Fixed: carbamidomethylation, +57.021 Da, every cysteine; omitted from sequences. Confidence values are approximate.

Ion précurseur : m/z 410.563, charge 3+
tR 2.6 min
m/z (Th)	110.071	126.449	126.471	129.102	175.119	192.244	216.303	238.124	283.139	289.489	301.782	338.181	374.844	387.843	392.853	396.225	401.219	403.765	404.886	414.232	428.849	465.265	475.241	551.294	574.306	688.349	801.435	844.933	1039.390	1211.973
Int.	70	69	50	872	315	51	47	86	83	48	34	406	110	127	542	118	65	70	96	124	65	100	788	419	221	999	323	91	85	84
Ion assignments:
175.119	y1 +R
338.181	y2 +Y
475.241	y3 +H
238.124	y3 2+
574.306	y4 +V
688.349	y5 +N
801.435	y6 +I
401.219	y6 2+
465.265	y7 2+ +K
551.294	y9 2+ +GD
283.139	b3-H2O
404.886	p-NH3 3+
414.232	internal-GDKI
110.071	imm(H)
Hits:
#1 KGDKINVHYR - 0.99
PTMs: none
Molecular formula: C54H88N18O15
Matched intensity: 62%
Backbone bonds with an ion: 8 of 9
Protein: peptidylprolyl isomerase (SMACR_07387, A0A8S8ZNB5)
Location: 40-49
Taxon: Sordaria macrospora
Measured neutral mass: 1228.667 Da

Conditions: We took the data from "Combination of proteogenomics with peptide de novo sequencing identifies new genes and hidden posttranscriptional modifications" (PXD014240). The sample under study is from Sordaria macrospora. Conditions of this sample: strain: R19027 (wild type); genotype: wild type; genome: PRJNA391581; material: mycelium; time: 7 days; medium: BMM liquid medium; method: trypsin digestion, pH 8. The proteins underwent trypsin digestion.